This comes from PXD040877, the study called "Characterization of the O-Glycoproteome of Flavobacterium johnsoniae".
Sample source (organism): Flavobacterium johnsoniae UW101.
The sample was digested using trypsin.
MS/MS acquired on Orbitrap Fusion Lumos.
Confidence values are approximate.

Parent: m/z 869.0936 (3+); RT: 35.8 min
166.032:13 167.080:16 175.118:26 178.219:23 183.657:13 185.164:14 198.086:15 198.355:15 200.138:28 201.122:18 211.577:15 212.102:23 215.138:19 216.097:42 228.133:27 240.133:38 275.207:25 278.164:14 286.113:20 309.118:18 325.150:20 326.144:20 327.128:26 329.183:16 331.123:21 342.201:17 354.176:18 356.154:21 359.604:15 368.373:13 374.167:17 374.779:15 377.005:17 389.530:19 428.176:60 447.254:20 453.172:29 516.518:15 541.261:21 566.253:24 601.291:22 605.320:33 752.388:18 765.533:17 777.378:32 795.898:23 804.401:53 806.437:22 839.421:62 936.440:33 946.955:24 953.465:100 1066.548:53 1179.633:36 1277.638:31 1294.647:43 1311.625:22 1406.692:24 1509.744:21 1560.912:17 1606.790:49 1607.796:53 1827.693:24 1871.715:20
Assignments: y2 +KK = 275.207 | y5 +SNE = 605.320 | y6 +F = 752.388 | y7 +S = 839.421 | y8 +N = 953.465 | y9 +I = 1066.548 | y10 +L = 1179.633 | y11 +D = 1294.647 | y13 +SQ = 1509.744 | y14 +P = 1606.790 | b4 = 374.167 | b6 +NL = 601.291 | b13 = 1311.625 | y8-NH3 = 936.440 | y11-NH3 = 1277.638 | b4-H2O = 356.154 | int GNN = 286.113 | int NNP = 326.144 | int TNL = 329.183 | int SQD = 331.123 | int DLI = 342.201 | int PSQD = 428.176 | int PSQDL = 541.261 | y14 iso1 = 1607.796
Possible sequences:
* GSQTNLLGNNPSQDLINSFSNEKK (very strong)
Formula: C109H177N33O41; Intensity explained: 49%; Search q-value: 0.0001; Protein's organism: Flavobacterium johnsoniae; Precursor neutral mass: 2604.259 Da; Order taken from the database: G1-T4, N5-L6, L7-N10, S12-Q13, S20-E22